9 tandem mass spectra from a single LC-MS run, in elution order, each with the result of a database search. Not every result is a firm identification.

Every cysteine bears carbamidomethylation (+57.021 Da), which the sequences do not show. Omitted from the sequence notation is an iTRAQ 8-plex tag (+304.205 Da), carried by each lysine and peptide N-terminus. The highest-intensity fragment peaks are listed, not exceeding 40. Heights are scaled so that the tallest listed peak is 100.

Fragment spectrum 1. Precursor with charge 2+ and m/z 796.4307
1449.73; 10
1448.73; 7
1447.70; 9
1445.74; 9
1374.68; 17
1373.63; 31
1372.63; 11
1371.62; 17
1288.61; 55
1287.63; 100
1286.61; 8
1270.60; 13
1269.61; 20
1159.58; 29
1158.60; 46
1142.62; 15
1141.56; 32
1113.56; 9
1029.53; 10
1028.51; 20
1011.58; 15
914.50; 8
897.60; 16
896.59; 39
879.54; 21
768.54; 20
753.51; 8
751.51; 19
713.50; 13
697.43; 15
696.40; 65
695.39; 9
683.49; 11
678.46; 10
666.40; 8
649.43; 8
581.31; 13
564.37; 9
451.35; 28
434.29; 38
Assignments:
ion	m/z
y1 +K	451.35
y2 +L	564.37
y3 +N	678.46
y4 +W[Dioxidation]	896.59
y5 +D	1011.58
y6 +F	1158.60
b1 +E	434.29
b2 +F	581.31
b3 +D	696.40
b4 +W[Dioxidation]	914.50
b5 +N	1028.51
b6 +L	1141.56
y4-NH3	879.54
a6	1113.56
b3 isotope	697.43
y4 isotope	897.60
b5 isotope	1029.53
b6 isotope	1142.62
y6 isotope	1159.58
Candidates:
1) EFDW[Dioxidation]NLK | probable

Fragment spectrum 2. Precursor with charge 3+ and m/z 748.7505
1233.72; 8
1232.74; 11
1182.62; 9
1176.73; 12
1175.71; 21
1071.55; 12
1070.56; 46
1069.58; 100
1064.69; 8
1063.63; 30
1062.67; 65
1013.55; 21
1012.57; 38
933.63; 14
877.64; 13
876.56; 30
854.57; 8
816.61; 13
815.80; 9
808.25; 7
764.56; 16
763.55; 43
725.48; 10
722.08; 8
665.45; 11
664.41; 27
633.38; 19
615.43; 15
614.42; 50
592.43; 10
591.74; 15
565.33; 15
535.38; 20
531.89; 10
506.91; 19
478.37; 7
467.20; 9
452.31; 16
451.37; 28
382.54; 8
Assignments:
ion	m/z
y1 +K	451.37
y2 +Y	614.42
y3 +E[Dehydrated]	725.48
y4 +E	854.57
y5++ +T	478.37
y6 +G	1012.57
y6++	506.91
y7 +G	1069.58
y7++	535.38
y8 +I	1182.62
y8++	591.74
b2 +M[Oxidation]I	565.33
b3 +V	664.41
b4 +V	763.55
b5 +L	876.56
b6 +G	933.63
b7 +E	1062.67
b7++	531.89
b8 +I	1175.71
b9 +G	1232.74
y2 isotope	615.43
b3 isotope	665.45
b4 isotope	764.56
b5 isotope	877.64
y6 isotope	1013.55
b7 isotope	1063.63
y7 isotope	1070.56
b8 isotope	1176.73
b9 isotope	1233.72
Candidates:
1) M[Oxidation]IVVLGEIGGTEE[Dehydrated]YK | uncertain
2) M[Oxidation]IVVLGEIGGTE[Dehydrated]EYK | outside chance
3) M[Oxidation]IVVLGEIGGT[Dehydrated]EEYK | outside chance
The doubt is over which residue is modified.

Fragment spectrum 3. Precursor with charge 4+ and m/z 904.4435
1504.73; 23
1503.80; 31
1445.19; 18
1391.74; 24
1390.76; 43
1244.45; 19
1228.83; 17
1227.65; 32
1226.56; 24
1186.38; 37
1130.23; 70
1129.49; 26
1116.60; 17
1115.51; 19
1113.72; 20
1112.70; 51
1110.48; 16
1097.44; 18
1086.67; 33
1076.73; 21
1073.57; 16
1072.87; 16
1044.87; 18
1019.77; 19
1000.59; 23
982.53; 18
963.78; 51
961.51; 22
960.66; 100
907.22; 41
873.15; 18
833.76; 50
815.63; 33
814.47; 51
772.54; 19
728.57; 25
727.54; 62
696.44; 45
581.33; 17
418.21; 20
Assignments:
ion	m/z
y7	727.54
y8 +S	814.47
y10 +GE	1000.59
y11 +D	1115.51
y12 +E	1244.45
b4	833.76
b13++	960.66
b15++ +PA	1044.87
b16++ +G	1072.87
b17++ +L	1129.49
b18++ +I	1186.38
y10-H2O	982.53
y12-H2O	1226.56
y12-NH3	1227.65
b6-NH3	1076.73
y7 isotope	728.57
y8 isotope	815.63
y11 isotope	1116.60
y12-NH3 isotope	1228.83
Candidates:
1) QFRPP[Oxidation]M[Oxidation]GGYCLEFPAGLIEDGESPEAAALR | outside chance
2) QFRP[Oxidation]PM[Oxidation]GGYCLEFPAGLIEDGESPEAAALR | outside chance
The doubt is over which residue is modified.

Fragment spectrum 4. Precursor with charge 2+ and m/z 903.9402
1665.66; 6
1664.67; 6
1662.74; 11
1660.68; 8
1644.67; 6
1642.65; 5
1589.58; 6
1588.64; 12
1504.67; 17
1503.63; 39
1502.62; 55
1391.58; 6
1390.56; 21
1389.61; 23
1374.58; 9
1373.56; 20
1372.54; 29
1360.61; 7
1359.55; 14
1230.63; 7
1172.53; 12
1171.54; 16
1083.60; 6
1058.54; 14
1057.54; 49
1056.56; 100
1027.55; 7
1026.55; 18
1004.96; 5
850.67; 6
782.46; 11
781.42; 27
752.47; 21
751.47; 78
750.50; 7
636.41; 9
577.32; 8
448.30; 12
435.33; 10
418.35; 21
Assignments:
ion	m/z
y3 +CIR	448.30
y4 +E	577.32
y6 +GF	781.42
y8 +FQ	1056.56
y9 +D	1171.54
y10 +W[Dioxidation]	1389.61
b1 +L	418.35
b2 +W[Dioxidation]	636.41
b3 +D	751.47
b5 +FQ	1026.55
b6 +G	1083.60
b7 +F	1230.63
b8 +E	1359.55
y10-NH3	1372.54
b9-NH3	1502.62
b3 isotope	752.47
y6 isotope	782.46
b5 isotope	1027.55
y8 isotope	1057.54
y9 isotope	1172.53
b8 isotope	1360.61
y10-NH3 isotope	1373.56
y10 isotope	1390.56
b9-NH3 isotope	1503.63
Candidates:
1) LW[Dioxidation]DFQGFECIR | probable

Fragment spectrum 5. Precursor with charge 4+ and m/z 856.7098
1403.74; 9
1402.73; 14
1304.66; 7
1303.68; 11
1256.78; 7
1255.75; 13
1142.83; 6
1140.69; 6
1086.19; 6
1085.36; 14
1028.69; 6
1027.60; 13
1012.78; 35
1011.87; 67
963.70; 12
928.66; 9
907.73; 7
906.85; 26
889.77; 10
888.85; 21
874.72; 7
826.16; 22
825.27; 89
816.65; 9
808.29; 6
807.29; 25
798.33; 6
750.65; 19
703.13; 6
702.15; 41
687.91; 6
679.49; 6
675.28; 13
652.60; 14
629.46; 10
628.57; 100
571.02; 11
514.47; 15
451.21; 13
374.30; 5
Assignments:
ion	m/z
y1 +K	451.21
y3 +EV	679.49
y4 +H	816.65
y8	1303.68
y8++	652.60
y11++ +PTF	825.27
y12++ +Y	906.85
y14++ +PL	1011.87
y15++ +F	1085.36
y16++ +D	1142.83
b7	1027.60
b7++	514.47
b8 +L	1140.69
b8++	571.02
b9 +D	1255.75
b9++	628.57
b10 +F	1402.73
b10++	702.15
b11++ +P	750.65
b12++ +L	807.29
b13++ +Y	888.85
b7 isotope	1028.69
b9 isotope	1256.78
b10 isotope	1403.74
Candidates:
1) RAED[Dehydrated]GIVLDFPLYPTFPQDFHEVK | uncertain
2) RAE[Dehydrated]DGIVLDFPLYPTFPQDFHEVK | outside chance
The doubt is over which residue is modified.

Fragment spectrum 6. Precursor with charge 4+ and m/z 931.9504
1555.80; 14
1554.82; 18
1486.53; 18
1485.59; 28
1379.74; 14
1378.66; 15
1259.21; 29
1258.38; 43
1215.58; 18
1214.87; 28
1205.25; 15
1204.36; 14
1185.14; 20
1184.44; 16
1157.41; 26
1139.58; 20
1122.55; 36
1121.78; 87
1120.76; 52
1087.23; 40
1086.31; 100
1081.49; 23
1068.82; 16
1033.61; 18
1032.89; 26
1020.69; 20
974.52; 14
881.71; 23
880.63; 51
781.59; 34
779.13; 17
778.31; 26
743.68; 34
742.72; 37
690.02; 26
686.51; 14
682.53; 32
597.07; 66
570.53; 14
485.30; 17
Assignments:
ion	m/z
y3 +YFR	485.30
y8	1081.49
y12	1485.59
y18++	1086.31
y19++ +A	1121.78
y20++ +A	1157.41
y21++ +D	1214.87
y22++ +S	1258.38
b3 +YTI	682.53
b4 +V	781.59
b5 +V	880.63
b12++	742.72
b13 +A	1554.82
b19++	1120.76
b7-H2O	1020.69
b5 isotope	881.71
y12 isotope	1486.53
b13 isotope	1555.80
Candidates:
1) YTIVVSATASDAAPLQYLAPYSGCSM[Dioxidation]GEYFR | outside chance

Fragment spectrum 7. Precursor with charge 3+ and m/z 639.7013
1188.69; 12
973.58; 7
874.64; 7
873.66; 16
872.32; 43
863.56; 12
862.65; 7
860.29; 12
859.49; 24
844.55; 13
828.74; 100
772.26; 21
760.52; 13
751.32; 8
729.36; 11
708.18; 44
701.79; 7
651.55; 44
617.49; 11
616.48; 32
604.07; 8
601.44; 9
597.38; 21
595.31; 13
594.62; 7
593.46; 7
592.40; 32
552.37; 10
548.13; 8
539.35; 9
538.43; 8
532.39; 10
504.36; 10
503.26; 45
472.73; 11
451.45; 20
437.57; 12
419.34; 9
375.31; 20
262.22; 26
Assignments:
ion	m/z
y2 +SR	262.22
y3 +L	375.31
y4 +Q	503.26
y5 +L	616.48
y7 +DI	844.55
y8 +E	973.58
b3 +TSV	592.40
b5 +PA	760.52
b6 +L	873.66
b6++	437.57
b7++ +A	472.73
b9 +ED	1188.69
b9++	595.31
b10++ +I	651.55
b11++ +L	708.18
b12++ +Q	772.26
b13++ +L	828.74
b14++ +S	872.32
y4 isotope	504.36
b3 isotope	593.46
y5 isotope	617.49
b6 isotope	874.64
Candidates:
1) TSVPALAEDILQLSR | secure

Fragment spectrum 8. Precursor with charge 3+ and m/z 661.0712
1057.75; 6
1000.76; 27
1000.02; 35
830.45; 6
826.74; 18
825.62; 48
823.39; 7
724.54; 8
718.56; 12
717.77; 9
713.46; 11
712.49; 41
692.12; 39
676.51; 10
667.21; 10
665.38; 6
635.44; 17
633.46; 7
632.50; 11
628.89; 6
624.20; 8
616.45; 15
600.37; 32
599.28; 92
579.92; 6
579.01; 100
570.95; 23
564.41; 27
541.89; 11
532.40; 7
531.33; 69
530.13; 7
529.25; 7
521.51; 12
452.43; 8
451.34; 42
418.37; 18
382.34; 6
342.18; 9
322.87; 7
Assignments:
ion	m/z
y5	599.28
y6 +L	712.49
b1 +L	418.37
b2 +L	531.33
b3++ +L	322.87
b5 +AD	830.45
b7 +LG	1000.76
b8 +G	1057.75
b8++	529.25
b9++ +T[Dehydrated]	570.95
b10++ +E	635.44
b11++ +L	692.12
y7-H2O	823.39
a3	616.45
b2 isotope	532.40
y5 isotope	600.37
y6 isotope	713.46
Candidates:
1) LLLADLGGT[Dehydrated]ELLTPLR | favoured
2) LLLADLGGTE[Dehydrated]LLTPLR | outside chance
The doubt is over which residue is modified.

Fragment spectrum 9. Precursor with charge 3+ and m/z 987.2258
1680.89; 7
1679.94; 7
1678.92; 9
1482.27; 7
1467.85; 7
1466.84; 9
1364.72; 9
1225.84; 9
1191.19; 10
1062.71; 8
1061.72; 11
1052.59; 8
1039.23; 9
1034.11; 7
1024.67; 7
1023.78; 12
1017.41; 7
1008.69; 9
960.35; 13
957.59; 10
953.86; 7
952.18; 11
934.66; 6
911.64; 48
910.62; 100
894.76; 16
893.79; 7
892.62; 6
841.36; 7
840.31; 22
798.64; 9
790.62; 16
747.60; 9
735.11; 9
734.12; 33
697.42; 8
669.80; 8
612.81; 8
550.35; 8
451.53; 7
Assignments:
ion	m/z
y1 +K	451.53
y6	910.62
y7 +L	1023.78
y12++	747.60
b7	1061.72
b10 +YLE	1466.84
b10++	734.12
b12 +LV	1678.92
b12++	840.31
y6-H2O	892.62
b15-H2O++	960.35
y9++ or b8++	612.81
b11++ or a5	790.62
y6 isotope	911.64
y7 isotope	1024.67
b7 isotope	1062.71
b10 isotope	1467.85
b12 isotope	1679.94
Candidates:
1) VLTSLDQYLELVGNSLP[Oxidation]GTTSK | outside chance

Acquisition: The biological material was derived from Rattus rattus. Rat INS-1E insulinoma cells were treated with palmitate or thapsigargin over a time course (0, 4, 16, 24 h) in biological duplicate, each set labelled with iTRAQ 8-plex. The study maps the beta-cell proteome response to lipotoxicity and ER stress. Conditions of this sample: material: INS-1E insulinoma cells; strain: INS-1E. The peptides come from proteins digested with trypsin. Acquisition details: instrument LTQ Orbitrap Velos, fragmentation CID. Expect fragment mass errors of up to 0.5 m/z.